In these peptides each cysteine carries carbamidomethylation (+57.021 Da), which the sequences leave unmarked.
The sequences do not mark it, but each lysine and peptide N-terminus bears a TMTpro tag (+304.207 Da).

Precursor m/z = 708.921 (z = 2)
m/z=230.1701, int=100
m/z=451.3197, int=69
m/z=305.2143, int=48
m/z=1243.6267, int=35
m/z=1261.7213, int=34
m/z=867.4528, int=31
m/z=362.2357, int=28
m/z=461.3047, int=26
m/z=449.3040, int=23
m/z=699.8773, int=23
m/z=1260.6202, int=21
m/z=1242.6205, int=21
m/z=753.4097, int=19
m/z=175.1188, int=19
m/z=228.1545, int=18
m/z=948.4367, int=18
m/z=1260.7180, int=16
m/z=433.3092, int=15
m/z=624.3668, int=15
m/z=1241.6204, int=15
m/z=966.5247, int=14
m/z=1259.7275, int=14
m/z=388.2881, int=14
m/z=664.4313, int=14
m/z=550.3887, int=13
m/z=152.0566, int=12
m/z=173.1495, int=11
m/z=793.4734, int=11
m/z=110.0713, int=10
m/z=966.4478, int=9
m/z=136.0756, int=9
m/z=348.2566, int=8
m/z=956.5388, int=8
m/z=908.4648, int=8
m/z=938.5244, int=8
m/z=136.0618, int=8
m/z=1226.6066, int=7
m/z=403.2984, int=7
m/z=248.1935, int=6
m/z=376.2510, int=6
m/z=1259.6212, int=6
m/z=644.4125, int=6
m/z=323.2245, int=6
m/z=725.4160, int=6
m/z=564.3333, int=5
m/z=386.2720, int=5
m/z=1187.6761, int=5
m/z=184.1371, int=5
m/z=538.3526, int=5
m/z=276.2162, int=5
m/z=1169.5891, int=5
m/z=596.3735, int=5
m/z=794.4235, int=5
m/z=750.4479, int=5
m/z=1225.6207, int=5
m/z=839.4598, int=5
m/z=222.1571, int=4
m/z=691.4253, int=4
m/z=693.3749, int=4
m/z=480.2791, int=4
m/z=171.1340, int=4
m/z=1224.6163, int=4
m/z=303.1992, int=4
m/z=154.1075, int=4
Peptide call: GVYENVK
Assignment confidence: firm, 99%
Chemical formula: C52[13C]14H107N11[15N]4O18; Matched intensity: 38%; Backbone bonds with an ion: 6 of 6; Measured neutral mass: 1415.827 Da; Order taken from the database: none
Fragment annotation: y1 +K at 451.3197, y2 +V at 550.3887, y3 +N at 664.4313, y4 +E at 793.4734, y5 +Y at 956.5388, b1 +G at 362.2357, b2 +V at 461.3047, b3 +Y at 624.3668, b4 +E at 753.4097, b5 +N at 867.4528, b6 +V at 966.5247, y5-H2O at 938.5244, a2 at 433.3092, a3 at 596.3735, a4 at 725.4160, a5 at 839.4598, Y immonium at 136.0756, tag ion at 305.2143

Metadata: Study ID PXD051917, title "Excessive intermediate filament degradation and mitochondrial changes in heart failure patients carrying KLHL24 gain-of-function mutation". The sample originates from Homo sapiens. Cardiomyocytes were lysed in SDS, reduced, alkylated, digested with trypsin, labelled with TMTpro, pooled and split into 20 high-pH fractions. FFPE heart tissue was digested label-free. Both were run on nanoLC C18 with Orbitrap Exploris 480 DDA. Protease for the digest: trypsin. The mass spectrometer used was Orbitrap Exploris 480, with HCD as the fragmentation method.